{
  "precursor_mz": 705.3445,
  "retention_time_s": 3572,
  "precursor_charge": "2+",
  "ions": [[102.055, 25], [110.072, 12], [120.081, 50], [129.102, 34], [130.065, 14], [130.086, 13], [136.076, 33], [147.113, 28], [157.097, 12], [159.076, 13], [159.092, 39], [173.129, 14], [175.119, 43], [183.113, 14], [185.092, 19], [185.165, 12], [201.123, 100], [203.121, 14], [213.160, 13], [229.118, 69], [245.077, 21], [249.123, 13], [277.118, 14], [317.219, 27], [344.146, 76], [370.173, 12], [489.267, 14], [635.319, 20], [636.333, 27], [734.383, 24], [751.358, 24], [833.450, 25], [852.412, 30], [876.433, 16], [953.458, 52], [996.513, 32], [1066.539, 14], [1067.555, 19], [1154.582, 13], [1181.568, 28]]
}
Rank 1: VEDLTTDFGDGIK
Confidence: 99%
PTMs: none
Monoisotopic mass: 1408.6722 Da
Explained intensity: 59%
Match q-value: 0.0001
From protein: Calmodulin (PANT1444_LOCUS21147, A0A7S0I5E3)
Location: 45-57
Observed mass: 1408.674 Da
Interpreted peaks: imm. E = 102.055; imm. F = 120.081; y1-H2O = 129.102; y1-NH3 = 130.086; y1 = 147.113; a2 = 201.123; b2 = 229.118; internal-ED = 245.077; y3 = 317.219; b3 = 344.146; y5 = 489.267; y6 = 636.333; y7 = 751.358; y8 = 852.412; y9 = 953.458; y10 = 1066.539; y11 = 1181.568

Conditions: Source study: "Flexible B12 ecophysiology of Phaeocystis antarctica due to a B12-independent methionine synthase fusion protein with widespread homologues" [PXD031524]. organism=Phaeocystis antarctica. Tryptic digests of culture proteins; trap and C18 reverse-phase nano-LC (140 min gradient) on a Q Exactive Orbitrap, data-dependent top-10 MS2, label-free. For digestion, trypsin was used. Instrument: Q Exactive.